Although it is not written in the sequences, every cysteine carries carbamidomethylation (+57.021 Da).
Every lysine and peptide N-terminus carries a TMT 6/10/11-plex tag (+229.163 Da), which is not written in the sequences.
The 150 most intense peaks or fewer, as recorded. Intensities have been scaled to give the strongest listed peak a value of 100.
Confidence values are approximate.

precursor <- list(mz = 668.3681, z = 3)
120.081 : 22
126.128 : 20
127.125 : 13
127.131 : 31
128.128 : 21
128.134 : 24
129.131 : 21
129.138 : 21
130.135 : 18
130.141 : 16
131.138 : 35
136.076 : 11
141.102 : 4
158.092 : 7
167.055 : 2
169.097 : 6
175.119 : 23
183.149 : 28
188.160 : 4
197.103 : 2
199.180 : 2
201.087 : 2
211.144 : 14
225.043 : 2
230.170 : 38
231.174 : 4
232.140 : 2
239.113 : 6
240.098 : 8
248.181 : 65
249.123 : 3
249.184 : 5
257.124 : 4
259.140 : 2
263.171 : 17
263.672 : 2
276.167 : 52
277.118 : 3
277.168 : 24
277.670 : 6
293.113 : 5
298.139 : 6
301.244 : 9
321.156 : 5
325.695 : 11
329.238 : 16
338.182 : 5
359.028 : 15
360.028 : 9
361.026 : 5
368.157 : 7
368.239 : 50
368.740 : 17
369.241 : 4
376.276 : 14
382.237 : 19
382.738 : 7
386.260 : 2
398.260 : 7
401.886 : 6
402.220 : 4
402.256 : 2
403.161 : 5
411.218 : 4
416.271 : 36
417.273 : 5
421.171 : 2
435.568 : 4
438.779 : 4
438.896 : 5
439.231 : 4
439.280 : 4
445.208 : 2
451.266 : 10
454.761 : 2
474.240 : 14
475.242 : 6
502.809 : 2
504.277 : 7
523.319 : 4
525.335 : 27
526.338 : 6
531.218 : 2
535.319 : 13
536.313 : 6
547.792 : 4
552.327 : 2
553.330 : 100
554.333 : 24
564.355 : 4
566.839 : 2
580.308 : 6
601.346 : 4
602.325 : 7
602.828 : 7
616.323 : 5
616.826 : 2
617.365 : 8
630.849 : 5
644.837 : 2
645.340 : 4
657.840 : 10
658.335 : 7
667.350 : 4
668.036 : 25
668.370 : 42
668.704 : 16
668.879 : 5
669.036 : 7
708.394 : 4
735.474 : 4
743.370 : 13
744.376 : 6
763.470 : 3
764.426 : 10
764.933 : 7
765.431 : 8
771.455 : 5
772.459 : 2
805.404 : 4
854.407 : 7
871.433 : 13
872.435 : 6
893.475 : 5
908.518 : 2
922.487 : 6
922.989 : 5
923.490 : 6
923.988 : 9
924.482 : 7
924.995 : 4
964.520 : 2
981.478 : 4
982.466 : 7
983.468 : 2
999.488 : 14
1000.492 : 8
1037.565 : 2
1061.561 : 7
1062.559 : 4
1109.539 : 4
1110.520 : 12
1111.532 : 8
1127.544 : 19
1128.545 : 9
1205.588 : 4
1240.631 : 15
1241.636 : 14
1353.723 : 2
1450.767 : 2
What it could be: {"VSHPLLQQQYELYR": "99%"}
PTMs: only the fixed ones; Chemical formula: C89[13C]4H144N23[15N]O25; Precursor error: -0.7 ppm; Bonds covered: 13 of 13; Protein: Protein mono-ADP-ribosyltransferase PARP10 (PARP10, Q53GL7); Position in protein: 856-869; Taxon: Homo sapiens; Observed mass: 2002.082 Da
Matched peaks: 126.128 -> reporter ion; 127.125 -> reporter ion; 127.131 -> reporter ion; 128.128 -> reporter ion; 128.134 -> reporter ion; 129.131 -> reporter ion; 129.138 -> reporter ion; 130.135 -> reporter ion; 130.141 -> reporter ion; 131.138 -> reporter ion; 136.076 -> imm. Y; 158.092 -> y1-NH3; 175.119 -> y1; 183.149 -> internal PL-CO; 211.144 -> internal PL; 230.170 -> tag ion; 231.174 -> tag ion iso1; 257.124 -> internal QQ; 293.113 -> internal YE; 301.244 -> a1; 321.156 -> y2-NH3; 325.695 -> b4²⁺; 329.238 -> b1; 338.182 -> y2; 382.237 -> b5²⁺; 382.738 -> b5²⁺ iso1; 398.260 -> b2-H2O; 403.161 -> internal QYE-H2O; 416.271 -> b2; 417.273 -> b2 iso1; 421.171 -> internal QYE; 438.779 -> b6²⁺; 439.280 -> b6²⁺ iso1; 451.266 -> y3; 502.809 -> b7²⁺; 525.335 -> a3; 526.338 -> a3 iso1; 535.319 -> b3-H2O; 553.330 -> b3; 554.333 -> b3 iso1; 566.839 -> b8²⁺; 580.308 -> y4; 668.370 -> p³⁺; 668.704 -> p³⁺ iso1; 669.036 -> p³⁺ iso2; 735.474 -> a5; 743.370 -> y5; 744.376 -> y5 iso1; 763.470 -> b5; 854.407 -> y6-NH3; 871.433 -> y6; 872.435 -> y6 iso1; 981.478 -> y7-H2O; 982.466 -> y7-NH3; 983.468 -> y7-NH3 iso1; 999.488 -> y7; 1000.492 -> y7 iso1; 1109.539 -> y8-H2O; 1110.520 -> y8-NH3; 1111.532 -> y8-NH3 iso1; 1127.544 -> y8; 1128.545 -> y8 iso1; 1240.631 -> y9; 1241.636 -> y9 iso1; 1353.723 -> y10; 1450.767 -> y11

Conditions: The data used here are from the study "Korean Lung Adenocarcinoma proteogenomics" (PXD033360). organism=Homo sapiens. Sample details: material: lung tissue; clinical group: never-smoker lung adenocarcinoma without EGFR or ALK alteration; extract: tryptic peptides, high-pH reversed-phase fraction, global proteome; fraction: 8. The sample was digested using trypsin. Spectra were recorded on Q Exactive using HCD fragmentation.